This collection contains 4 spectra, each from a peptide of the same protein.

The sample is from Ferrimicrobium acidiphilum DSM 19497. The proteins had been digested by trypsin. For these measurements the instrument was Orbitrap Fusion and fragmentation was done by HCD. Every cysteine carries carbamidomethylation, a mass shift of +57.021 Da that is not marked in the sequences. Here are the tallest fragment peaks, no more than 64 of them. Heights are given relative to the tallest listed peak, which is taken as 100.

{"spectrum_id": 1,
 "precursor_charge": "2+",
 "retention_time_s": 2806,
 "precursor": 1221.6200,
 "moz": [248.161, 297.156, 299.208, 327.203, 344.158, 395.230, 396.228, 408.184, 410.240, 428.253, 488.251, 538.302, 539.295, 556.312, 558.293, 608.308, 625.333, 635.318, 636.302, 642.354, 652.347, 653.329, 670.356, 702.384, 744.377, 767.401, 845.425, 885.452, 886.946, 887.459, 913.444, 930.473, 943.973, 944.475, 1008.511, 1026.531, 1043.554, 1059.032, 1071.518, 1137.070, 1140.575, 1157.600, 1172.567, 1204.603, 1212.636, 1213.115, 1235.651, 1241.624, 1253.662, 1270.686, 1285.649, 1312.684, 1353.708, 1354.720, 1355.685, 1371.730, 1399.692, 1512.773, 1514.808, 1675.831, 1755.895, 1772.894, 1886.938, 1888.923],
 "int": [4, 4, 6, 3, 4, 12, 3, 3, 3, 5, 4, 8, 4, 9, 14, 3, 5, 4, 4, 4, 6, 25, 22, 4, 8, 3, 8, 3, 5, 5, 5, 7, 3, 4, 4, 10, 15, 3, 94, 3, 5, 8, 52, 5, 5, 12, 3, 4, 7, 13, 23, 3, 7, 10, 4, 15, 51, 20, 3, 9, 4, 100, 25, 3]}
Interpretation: LGGVTQNPYLNLTPETWYFTK
Posterior probability: 0.99
Fragment matches: y14 = 1772.894, y8 = 1071.518, y9 = 1172.567, y11 = 1399.692, b7-NH3 = 653.329, y15 = 1886.938, y10 = 1285.649, b7 = 670.356, y12 = 1512.773, b10 = 1043.554, b13 = 1371.730, y4 = 558.293, b12 = 1270.686, y3 = 395.230, precursor-NH3++ = 1213.115, b10-NH3 = 1026.531, b13-H2O isotope = 1354.720, y13 = 1675.831, b6 = 556.312, y5 = 744.377, b11 = 1157.600, b6-H2O = 538.302, y6 = 845.425, b12-NH3 = 1253.662, b9 = 930.473, b13-H2O = 1353.708, b7-H2O = 652.347, a4 = 299.208, b11-NH3 = 1140.575, b5 = 428.253, b9-NH3 = 913.444, y14++ = 886.946, y2 = 248.161, int TQN = 344.158, y15++ isotope = 944.475, int NPYL = 488.251, int PYLNLT = 702.384, b4 = 327.203, b8 = 767.401, y15++ = 943.973, b5-H2O = 410.240

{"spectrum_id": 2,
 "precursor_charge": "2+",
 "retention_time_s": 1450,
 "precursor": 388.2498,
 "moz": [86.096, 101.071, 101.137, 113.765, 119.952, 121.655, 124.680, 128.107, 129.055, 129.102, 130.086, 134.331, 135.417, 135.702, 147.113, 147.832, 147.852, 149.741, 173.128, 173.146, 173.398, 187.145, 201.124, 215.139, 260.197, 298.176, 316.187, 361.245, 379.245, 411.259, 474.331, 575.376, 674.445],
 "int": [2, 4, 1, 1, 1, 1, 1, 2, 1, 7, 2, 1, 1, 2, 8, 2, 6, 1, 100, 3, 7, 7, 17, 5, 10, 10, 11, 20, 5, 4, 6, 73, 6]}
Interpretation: TVTITLK
Posterior probability: 0.99
Fragment matches: a2 = 173.128, y5 = 575.376, y3 = 361.245, b2 = 201.124, int TIT = 316.187, int TIT-H2O = 298.176, y2 = 260.197, y1 = 147.113, y1-H2O = 129.102, int TI-CO = 187.145, y4 = 474.331, y6 = 674.445, precursor-H2O++ = 379.245, int TI = 215.139, immonium L/I = 86.096, y1-NH3 = 130.086

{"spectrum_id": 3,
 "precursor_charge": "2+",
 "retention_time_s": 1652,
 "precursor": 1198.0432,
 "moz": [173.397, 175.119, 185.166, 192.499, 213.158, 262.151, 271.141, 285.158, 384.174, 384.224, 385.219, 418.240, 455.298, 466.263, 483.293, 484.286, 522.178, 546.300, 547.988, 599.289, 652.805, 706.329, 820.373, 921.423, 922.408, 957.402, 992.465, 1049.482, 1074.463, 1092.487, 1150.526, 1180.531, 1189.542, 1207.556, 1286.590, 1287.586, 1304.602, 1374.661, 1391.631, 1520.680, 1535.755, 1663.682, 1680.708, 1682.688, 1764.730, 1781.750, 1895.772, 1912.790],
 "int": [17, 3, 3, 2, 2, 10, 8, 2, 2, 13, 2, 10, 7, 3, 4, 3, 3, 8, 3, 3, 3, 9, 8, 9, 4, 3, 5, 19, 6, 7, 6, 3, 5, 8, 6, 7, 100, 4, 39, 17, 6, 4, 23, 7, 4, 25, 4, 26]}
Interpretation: LVNGVMTCESPGTGATNCGAGVSR
Posterior probability: 0.99
Fragment matches: y14 = 1304.602, y15 = 1391.631, y19 = 1912.790, y18 = 1781.750, y17 = 1680.708, y11 = 1049.482, y16 = 1520.680, b4 = 384.224, y2 = 262.151, y4 = 418.240, y9 = 921.423, y7 = 706.329, int VNG = 271.141, y6 = 546.300, y13 = 1207.556, y8 = 820.373, y14-NH3 = 1287.586, a5 = 455.298, y14-H2O = 1286.590, b10-NH3 = 1074.463, y12 = 1150.526, y10 = 992.465, precursor-NH3++ = 1189.542, b5 = 483.293, y18-NH3 = 1764.730, y19-NH3 = 1895.772, y17-NH3 = 1663.682, y1 = 175.119, y14++ = 652.805, b5-NH3 = 466.263, a2 = 185.166, b2 = 213.158, int GAGV = 285.158

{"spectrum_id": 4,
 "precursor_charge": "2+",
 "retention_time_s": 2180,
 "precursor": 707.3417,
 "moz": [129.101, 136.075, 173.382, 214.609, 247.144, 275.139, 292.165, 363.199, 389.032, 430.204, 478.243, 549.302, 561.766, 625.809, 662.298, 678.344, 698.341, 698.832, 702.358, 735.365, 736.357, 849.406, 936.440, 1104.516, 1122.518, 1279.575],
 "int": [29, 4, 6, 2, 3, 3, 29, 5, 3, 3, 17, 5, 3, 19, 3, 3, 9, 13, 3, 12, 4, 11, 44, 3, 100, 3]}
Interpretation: YKWSNGESVTSR
Posterior probability: 0.99
Fragment matches: y10 = 1122.518, y9 = 936.440, b2 = 292.165, y11++ = 625.809, b3 = 478.243, precursor-NH3++ = 698.832, y7 = 735.365, y8 = 849.406, precursor-H2O++ = 698.341, y5 = 549.302, y3 = 363.199, immonium Y = 136.075, b2-NH3 = 275.139, y6 = 678.344, y10++ = 561.766, y10-H2O = 1104.516, b5-NH3 = 662.298

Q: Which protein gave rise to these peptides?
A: Periplasmic oligopeptide-binding protein (oppA, A0A0D8FXN5).

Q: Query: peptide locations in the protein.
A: TVTITLK (126-132), YKWSNGESVTSR (134-145), LVNGVMTCESPGTGATNCGAGVSR (436-459), LGGVTQNPYLNLTPETWYFTK (606-626).

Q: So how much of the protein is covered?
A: Residues covered: 64; residues in the protein: 626; coverage: 10%.